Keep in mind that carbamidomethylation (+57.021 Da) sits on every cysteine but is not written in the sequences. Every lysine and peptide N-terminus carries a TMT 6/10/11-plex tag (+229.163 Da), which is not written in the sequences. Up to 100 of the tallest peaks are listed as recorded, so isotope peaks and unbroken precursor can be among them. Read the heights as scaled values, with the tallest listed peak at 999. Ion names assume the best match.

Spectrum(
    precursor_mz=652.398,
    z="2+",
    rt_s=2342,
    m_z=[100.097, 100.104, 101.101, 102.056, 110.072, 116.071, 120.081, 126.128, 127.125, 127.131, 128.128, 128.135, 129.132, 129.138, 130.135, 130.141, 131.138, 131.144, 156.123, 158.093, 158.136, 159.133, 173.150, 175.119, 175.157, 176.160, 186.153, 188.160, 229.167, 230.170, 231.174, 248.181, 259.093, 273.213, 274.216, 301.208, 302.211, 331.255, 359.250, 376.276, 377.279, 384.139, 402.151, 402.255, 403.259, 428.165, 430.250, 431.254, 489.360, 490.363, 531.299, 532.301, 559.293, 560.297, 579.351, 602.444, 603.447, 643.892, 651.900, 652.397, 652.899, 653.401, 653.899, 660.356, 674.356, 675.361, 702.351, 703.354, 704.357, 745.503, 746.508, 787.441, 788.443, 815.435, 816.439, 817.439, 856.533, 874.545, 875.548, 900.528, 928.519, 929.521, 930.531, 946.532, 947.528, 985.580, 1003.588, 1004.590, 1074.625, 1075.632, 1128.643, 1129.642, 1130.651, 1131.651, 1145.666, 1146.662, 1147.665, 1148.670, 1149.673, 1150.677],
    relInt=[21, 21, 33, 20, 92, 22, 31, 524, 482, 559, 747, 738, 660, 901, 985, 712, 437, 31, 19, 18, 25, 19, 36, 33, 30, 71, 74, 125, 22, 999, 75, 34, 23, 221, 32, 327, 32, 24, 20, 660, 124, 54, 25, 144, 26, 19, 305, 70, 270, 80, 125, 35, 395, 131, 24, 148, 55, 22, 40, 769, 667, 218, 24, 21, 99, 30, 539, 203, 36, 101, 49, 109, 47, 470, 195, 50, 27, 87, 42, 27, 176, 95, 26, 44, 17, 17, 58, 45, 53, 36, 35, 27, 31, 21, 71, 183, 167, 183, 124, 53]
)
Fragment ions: 230.170 cleaved tag, 130.135 tag reporter, 129.138 tag reporter, 652.397 precursor^2, 128.128 tag reporter, 128.135 tag reporter, 130.141 tag reporter, 652.899 precursor^2 iso1, 129.132 tag reporter, 376.276 y1, 127.131 tag reporter, 702.351 b4, 126.128 tag reporter, 127.125 tag reporter, 815.435 b5, 131.138 tag reporter, 559.293 b3, 301.208 b1, 430.250 b2, 489.360 y2, 273.213 a1, 653.401 precursor^2 iso2, 703.354 b4 iso1, 816.439 b5 iso1, 928.519 b6, 602.444 y3, 402.255 a2, 560.297 b3 iso1, 531.299 a3, 377.279 y1 iso1, 787.441 a5, 745.503 y4, 674.356 a4, 929.521 b6 iso1, 874.545 y5, 490.363 y2 iso1, 231.174 cleaved tag iso1, 431.254 b2 iso1, 1003.588 y6, 603.447 y3 iso1, 384.139 internal EEE(me)-H2O, 817.439 b5 iso2, 746.508 y4 iso1, 788.443 a5 iso1, 1004.590 y6 iso1, 875.548 y5 iso1, 704.357 b4 iso2, 532.301 a3 iso1, 302.211 b1 iso1, 274.216 a1 iso1, 131.144 tag reporter, 675.361 a4 iso1, 900.528 a6, 856.533 y5-H2O, 930.531 b6 iso2, 403.259 a2 iso1, 402.151 internal EEE(me), 653.899 precursor^2 iso3, 259.093 internal EE, 359.250 y1-NH3, 102.056 E immonium, 985.580 y6-H2O
Proposed peptides:
#1 AEEE(me)LIK, 90%
Modified residues: methylation on E4
Chemical formula: C53[13C]8H104N10[15N]2O18
Theoretical neutral mass: 1302.7801 Da
Cleavages seen: 6 of 6
Precursor neutral mass: 1302.781 Da
Residues whose order the peaks leave open: none

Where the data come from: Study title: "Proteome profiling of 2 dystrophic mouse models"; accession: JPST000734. Sample: Mus musculus. Sample conditions: strain: C57BL/6 background; material: tibialis anterior muscle; health: mixed: healthy and Duchenne muscular dystrophy models; time: 80 weeks of age; multiplexed genotypes: wild type, mdx, mdx52 (3 mice each); fraction: IEF fraction 48. Digestion was done with trypsin. Setup: Q Exactive, HCD.